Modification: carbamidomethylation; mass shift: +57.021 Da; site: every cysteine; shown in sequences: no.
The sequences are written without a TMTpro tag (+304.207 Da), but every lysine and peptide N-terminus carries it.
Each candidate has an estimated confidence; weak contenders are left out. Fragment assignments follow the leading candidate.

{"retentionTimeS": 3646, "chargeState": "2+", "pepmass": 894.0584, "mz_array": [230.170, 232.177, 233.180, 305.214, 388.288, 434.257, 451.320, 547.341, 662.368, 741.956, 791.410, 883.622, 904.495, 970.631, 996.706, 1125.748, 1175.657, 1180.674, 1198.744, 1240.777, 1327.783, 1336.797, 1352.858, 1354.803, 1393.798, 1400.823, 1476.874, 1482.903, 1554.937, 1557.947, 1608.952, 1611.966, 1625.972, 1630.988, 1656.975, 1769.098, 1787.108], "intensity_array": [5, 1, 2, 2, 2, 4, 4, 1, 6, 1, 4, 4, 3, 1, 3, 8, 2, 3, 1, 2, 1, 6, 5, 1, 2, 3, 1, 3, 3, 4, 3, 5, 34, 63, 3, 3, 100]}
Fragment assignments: y1 = 451.32 | y2 = 883.62 | y3 = 996.71 | y4 = 1125.75 | y5 = 1240.78 | b1 = 434.26 | b2 = 547.34 | b3 = 662.37 | b4 = 791.41 | b5 = 904.50 | b6 = 1336.80 | precursor = 1787.11 | whole tag = 305.21
Match: ELDELKK [fairly confident]
Molecular formula: C62[13C]21H142N12[15N]6O23
Monoisotopic mass: 1786.1022 Da
Precursor error: +0.0 ppm
Intensity explained: 49%
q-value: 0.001
Measured neutral mass: 1786.102 Da
Order not shown by the fragments: none

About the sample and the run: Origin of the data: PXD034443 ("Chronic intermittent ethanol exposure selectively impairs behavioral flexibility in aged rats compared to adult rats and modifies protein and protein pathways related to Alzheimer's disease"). The biological source of the sample is Rattus norvegicus. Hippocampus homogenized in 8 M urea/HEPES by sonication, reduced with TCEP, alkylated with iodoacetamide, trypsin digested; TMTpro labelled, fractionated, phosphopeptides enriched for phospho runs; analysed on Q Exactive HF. Conditions of this sample: material: hippocampus; time: young adult (8 weeks old at start); tmt mix: ethanol gavage and water gavage rats; fraction: 2. Digested with trypsin. Instrument | Q Exactive HF.